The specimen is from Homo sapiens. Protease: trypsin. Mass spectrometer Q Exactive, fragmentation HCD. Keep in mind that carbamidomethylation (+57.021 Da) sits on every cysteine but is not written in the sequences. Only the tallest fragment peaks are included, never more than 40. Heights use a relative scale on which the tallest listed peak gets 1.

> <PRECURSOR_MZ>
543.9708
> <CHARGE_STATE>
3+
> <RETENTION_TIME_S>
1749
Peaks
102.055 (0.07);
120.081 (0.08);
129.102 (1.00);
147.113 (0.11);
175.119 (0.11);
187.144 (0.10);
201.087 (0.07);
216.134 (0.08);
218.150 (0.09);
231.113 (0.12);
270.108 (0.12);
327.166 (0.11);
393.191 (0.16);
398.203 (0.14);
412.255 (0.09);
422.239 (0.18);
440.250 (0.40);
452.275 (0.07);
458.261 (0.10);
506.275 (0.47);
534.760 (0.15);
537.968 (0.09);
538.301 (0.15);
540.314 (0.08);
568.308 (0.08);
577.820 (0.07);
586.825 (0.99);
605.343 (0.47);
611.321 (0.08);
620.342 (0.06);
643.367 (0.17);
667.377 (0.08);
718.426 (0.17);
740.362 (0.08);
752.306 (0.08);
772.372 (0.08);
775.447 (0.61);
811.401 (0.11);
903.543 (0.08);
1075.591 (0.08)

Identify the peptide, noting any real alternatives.
ESKLPGDKGLVLMSR
Reliability: 0.99
Not ruled out: -

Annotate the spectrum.
102.06 = a1, 175.12 = y1, 216.13 = internal-SK, 270.11 = internal-PGD, 327.17 = b3-H2O, 393.19 = y3, 398.20 = internal-PGDK, 440.25 = b4-H2O, 452.28 = y8^2, 458.26 = b4, 506.28 = y4, 537.97 = precursor-H2O^3, 538.30 = y10^2, 568.31 = internal-PGDKGL, 577.82 = y11-H2O^2, 586.83 = y11^2, 605.34 = y5, 643.37 = y12^2, 718.43 = y6, 775.45 = y7, 903.54 = y8, 1075.59 = y10

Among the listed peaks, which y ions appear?
y1, y3, y4, y5, y6, y7, y8, y10, y11 and y12.

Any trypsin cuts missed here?
No cut occurred after K3 and K8, so the count is 2.

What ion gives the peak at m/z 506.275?
m/z 506.275 is assigned as y4, that is, the last 4 residues (LMSR), charge 1+.

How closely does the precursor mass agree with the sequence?
The theoretical m/z is 543.9713, which gives an error of -0.9 ppm.